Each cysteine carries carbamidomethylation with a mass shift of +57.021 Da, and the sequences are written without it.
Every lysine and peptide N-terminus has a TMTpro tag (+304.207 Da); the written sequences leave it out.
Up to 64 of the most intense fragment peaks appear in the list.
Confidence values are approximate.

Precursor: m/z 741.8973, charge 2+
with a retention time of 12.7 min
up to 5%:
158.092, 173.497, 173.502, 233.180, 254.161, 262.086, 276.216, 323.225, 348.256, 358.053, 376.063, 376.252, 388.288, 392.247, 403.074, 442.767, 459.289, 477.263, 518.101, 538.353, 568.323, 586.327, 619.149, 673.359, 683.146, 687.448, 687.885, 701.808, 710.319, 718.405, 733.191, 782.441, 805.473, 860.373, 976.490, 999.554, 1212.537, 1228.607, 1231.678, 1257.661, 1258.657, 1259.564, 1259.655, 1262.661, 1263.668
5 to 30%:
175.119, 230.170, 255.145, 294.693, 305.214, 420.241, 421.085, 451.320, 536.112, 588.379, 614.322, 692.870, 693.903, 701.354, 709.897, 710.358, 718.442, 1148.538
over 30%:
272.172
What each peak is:
ion	m/z
y1 +K	451.32
y2 +S	538.35
y4 +PM[+15.9949]	782.44
b1 +D	420.24
b2 +G	477.26
b3 +H	614.32
b4 +S	701.35
y4-64	718.44
y5-64	805.47
y7-64	999.55
a1	392.25
a3	586.33
a4	673.36
precursor-64^2	709.90
intact tag	305.21
What it could be: {"DGHSPM[+15.9949]SK": "90%"}
Formula: C50[13C]14H105N13[15N]4O20S; Precursor mass error: +0.5 ppm; Intensity explained: 25%; Backbone bonds with an ion: 6 of 7; Observed mass: 1481.780 Da; Order not fixed by the main ion series: P5-M6

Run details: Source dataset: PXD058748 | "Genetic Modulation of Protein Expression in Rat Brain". The sample was sourced from Rattus norvegicus. Sample details: material: whole brain. Enzyme used for proteolysis: trypsin. MS instrument: Orbitrap Fusion | fragmentation: HCD.